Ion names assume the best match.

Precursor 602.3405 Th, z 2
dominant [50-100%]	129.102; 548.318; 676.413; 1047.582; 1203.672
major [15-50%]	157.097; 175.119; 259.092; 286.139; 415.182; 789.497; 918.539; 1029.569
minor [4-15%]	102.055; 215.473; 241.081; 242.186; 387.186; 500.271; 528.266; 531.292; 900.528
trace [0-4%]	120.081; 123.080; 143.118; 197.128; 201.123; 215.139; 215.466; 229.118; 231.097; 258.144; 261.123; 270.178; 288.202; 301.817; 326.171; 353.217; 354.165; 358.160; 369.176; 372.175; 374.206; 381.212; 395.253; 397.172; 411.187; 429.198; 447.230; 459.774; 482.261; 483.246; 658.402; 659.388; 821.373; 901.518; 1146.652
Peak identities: 175.12 [y(1) +R], 288.20 [y(2) +L], 548.32 [y(4) +PY], 676.41 [y(5) +K], 789.50 [y(6) +I], 395.25 [y(6) 2+], 918.54 [y(7) +E], 459.77 [y(7) 2+], 1047.58 [y(8) +E], 1146.65 [y(9) +V], 157.10 [b(2) +GV], 286.14 [b(3) +E], 415.18 [b(4) +E], 528.27 [b(5) +I], 1029.57 [b(9)], 531.29 [y(4)-NH3], 659.39 [y(5)-NH3], 900.53 [y(7)-H2O], 901.52 [y(7)-NH3], 397.17 [b(4)-H2O], 129.10 [a(2)], 258.14 [a(3)], 387.19 [a(4)], 500.27 [a(5)], 1203.67 [precursor], 201.12 [internal VE-CO], 229.12 [internal VE], 231.10 [internal EE-CO], 241.08 [internal EE-H2O], 242.19 [internal IK], 259.09 [internal EE], 261.12 [internal PY], 354.17 [internal EEI-H2O], 358.16 [internal VEE], 372.18 [internal EEI], 374.21 [internal PYL], 102.06 [E immonium]
Peptide call: GVEEIKPYLR
Est. probability: 99%
PTMs: none; Chemical formula: C55H90N14O16; Precursor mass error: +0.4 ppm; Matched intensity: 95%; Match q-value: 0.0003; Protein: Rehydrin (slr1198, P73348); Protein's organism: Synechocystis sp.; Stretches of unproven order: P7-Y8

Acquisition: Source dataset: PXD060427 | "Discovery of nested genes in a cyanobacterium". The analysed material came from Synechocystis sp. PCC 6803. Conditions of this sample: strain: PCC 6803 wild type; material: cells; genotype: wild type carrying rhamnose-inducible FLAG-tagged protein plasmid; medium: CD medium, high-density cultivation; time: 24 h after rhamnose induction; extract: anti-FLAG co-immunoprecipitation eluate. Proteins were proteolysed with trypsin. The mass spectrometer used for acquisition was Q Exactive HF. Processing: isotope clusters collapsed and converted to charge 1; other peaks left as measured.